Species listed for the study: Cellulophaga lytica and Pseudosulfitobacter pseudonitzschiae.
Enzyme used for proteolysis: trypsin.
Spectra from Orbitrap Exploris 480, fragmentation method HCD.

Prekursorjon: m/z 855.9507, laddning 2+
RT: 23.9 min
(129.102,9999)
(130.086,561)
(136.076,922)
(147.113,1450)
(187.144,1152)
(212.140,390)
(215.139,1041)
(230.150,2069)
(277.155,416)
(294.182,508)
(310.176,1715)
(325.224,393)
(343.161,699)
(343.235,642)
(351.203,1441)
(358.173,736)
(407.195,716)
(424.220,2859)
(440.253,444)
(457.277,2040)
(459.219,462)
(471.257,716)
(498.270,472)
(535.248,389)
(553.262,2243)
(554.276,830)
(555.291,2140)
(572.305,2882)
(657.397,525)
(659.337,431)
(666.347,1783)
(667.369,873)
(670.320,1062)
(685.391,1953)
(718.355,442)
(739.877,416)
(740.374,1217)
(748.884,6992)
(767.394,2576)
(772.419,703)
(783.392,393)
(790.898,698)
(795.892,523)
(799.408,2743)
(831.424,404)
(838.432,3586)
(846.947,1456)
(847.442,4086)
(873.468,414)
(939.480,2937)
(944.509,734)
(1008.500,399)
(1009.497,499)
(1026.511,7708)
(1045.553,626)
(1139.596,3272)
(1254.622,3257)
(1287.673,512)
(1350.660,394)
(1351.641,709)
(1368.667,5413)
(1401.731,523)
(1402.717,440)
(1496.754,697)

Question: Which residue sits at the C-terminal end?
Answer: Residue: lysine (K).

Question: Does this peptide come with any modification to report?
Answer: Modifications to report: none.

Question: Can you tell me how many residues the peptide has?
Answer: Its length is 15 residues.

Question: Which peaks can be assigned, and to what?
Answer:
147.113	y1 +K
310.176	y2 +Y
424.220	y3 +N
553.262	y4 +E
666.347	y5 +L
767.394	y6 +T
838.432	y7 +A
939.480	y8 +T
1026.511	y9 +S
1139.596	y10 +L
1254.622	y11 +D
1368.667	y12 +N
1496.754	y13 +K
748.884	y13++
799.408	y14++ +T
215.139	b2 +LT
343.235	b3 +K
457.277	b4 +N
572.305	b5 +D
685.391	b6 +L
772.419	b7 +S
873.468	b8 +T
944.509	b9 +A
1045.553	b10 +T
1287.673	b12 +LE
1401.731	b13 +N
129.102	y1-H2O
130.086	y1-NH3
407.195	y3-NH3
535.248	y4-H2O
1008.500	y9-H2O
1350.660	y12-H2O
1351.641	y12-NH3
739.877	y13-H2O++
740.374	y13-NH3++
790.898	y14-NH3++
325.224	b3-H2O
440.253	b4-NH3
187.144	a2
657.397	a6
846.947	precursor-H2O++
847.442	precursor-NH3++
212.140	int(TK-H2O)
230.150	int(TK)
343.161	int(NDL)
358.173	int(KND)
459.219	int(TKND)
471.257	int(KNDL)
136.076	immonium Y
1009.497	y9-H2O M+1

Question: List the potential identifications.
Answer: LTKNDLSTATLENYK (99%)

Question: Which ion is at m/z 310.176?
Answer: Ion y2 is the peak at m/z 310.176: the last 2 residues (YK), charge 1+.

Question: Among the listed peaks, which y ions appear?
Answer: y1, y2, y3, y4, y5, y6, y7, y8, y9, y10, y11, y12, y13 and y14.